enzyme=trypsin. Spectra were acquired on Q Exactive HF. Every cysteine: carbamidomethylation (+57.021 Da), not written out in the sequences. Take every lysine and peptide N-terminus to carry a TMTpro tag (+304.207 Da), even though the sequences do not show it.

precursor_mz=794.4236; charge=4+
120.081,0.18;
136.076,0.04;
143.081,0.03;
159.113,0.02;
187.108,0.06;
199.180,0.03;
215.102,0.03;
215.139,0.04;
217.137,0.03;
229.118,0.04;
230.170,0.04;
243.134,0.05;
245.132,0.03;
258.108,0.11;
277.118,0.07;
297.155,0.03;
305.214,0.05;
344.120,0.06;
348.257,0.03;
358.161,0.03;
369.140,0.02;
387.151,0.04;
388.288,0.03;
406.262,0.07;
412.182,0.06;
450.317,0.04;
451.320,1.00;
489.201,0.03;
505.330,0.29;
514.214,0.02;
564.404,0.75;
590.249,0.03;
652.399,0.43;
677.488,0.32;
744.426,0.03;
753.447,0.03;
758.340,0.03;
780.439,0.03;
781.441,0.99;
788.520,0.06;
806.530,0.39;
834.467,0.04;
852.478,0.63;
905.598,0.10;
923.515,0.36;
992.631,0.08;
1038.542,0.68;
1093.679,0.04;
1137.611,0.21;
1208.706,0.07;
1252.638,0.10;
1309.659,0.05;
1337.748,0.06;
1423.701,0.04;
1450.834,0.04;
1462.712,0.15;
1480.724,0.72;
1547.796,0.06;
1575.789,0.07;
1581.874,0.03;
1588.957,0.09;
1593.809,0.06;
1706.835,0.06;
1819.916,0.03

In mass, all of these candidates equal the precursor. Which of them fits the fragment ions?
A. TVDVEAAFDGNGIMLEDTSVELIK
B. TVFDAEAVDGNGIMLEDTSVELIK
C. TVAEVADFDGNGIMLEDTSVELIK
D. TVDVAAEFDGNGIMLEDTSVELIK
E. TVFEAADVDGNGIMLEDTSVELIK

E, peptide TVFEAADVDGNGIMLEDTSVELIK. Series b and y, matched ions: 19 for A, 21 for B, 19 for C, 19 for D and 24 for E.

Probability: 0.99
Matched peaks: 451.320 y1, 781.441 b4, 564.404 y2, 1480.724 b12, 1038.542 b7, 852.478 b5, 652.399 b3, 806.530 y4, 923.515 b6, 677.488 y3, 505.330 b2, 1137.611 b8, 120.081 Imm-F, 1462.712 b12-H2O, 258.108 int AAD, 1252.638 b9, 905.598 y5, 992.631 y6, 277.118 int FE, 406.262 b1, 1208.706 y8, 1575.789 b13-H2O, 187.108 int SV, 1593.809 b13, 344.120 int DGNG, 1706.835 b14-H2O, 788.520 y4-H2O, 1337.748 y9, 243.134 int LE, 1309.659 b10, 305.214 tag ion, 1093.679 y7, 229.118 int VE, 1423.701 b11, 215.139 int LE-CO, 387.151 int EAAD, 834.467 b5-H2O, 1450.834 y10, 245.132 int IM, 143.081 int AA, 217.137 int IM-CO, 753.447 a4, 215.102 int DV, 1581.874 y11, 489.201 int MLED, 358.161 int LED, 1819.916 b15-H2O, 159.113 int SV-CO